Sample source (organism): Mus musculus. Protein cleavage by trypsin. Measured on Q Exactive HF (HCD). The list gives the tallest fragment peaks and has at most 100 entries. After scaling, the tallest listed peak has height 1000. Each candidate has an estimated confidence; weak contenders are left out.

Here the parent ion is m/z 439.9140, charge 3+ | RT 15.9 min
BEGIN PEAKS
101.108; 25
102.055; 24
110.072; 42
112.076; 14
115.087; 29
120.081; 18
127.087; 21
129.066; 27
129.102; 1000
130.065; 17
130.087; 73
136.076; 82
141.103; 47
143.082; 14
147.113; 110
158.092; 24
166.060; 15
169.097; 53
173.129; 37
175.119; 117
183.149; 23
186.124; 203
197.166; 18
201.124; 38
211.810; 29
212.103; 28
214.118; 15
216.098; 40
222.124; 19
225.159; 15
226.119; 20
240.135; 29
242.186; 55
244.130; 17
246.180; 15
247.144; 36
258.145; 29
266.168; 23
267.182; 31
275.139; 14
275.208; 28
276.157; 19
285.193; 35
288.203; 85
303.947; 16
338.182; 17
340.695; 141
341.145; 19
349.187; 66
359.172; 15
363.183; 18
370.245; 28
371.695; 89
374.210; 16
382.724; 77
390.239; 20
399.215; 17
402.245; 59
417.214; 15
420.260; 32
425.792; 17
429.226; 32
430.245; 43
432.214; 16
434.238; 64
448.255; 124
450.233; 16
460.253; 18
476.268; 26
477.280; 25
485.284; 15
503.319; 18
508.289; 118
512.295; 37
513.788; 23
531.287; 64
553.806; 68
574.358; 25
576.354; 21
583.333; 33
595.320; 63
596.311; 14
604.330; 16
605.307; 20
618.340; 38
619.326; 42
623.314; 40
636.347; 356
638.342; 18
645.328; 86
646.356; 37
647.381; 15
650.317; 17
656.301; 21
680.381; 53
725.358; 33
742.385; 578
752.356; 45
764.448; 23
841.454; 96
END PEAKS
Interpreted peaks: 742.385 = y6 | 448.255 = internal-YGKV | 175.119 = y1 | 841.454 = y7 | 371.695 = y6++ | 645.328 = y5 | 288.203 = y2 | 136.076 = Y immonium | 349.187 = b3 | 434.238 = prec-NH3+++ | 531.287 = y4 | 595.320 = y10++ | 402.245 = y3 | 285.193 = internal-GKV | 725.358 = y6-NH3 | 476.268 = y8-H2O++ | 101.108 = a1 | 477.280 = b4 | 158.092 = y1-NH3 | 102.055 = E immonium | 513.788 = y9++ | 576.354 = b5 | 341.145 = internal-PNE | 363.183 = y6-NH3++ | 460.253 = b4-NH3 | 450.233 = b8-NH3++ | 275.139 = b2-NH3
Call: KYGKVPNENIR
How sure: 0.99
Chemical formula: C58H96N18O17
Monoisotopic mass: 1316.7201 Da
Precursor mass error: +0.1 ppm
Share of listed intensity explained: 33%
Backbone bonds with an ion: 10 of 10
Species: Mus musculus
Measured neutral mass: 1316.720 Da
Residues whose order the peaks leave open: none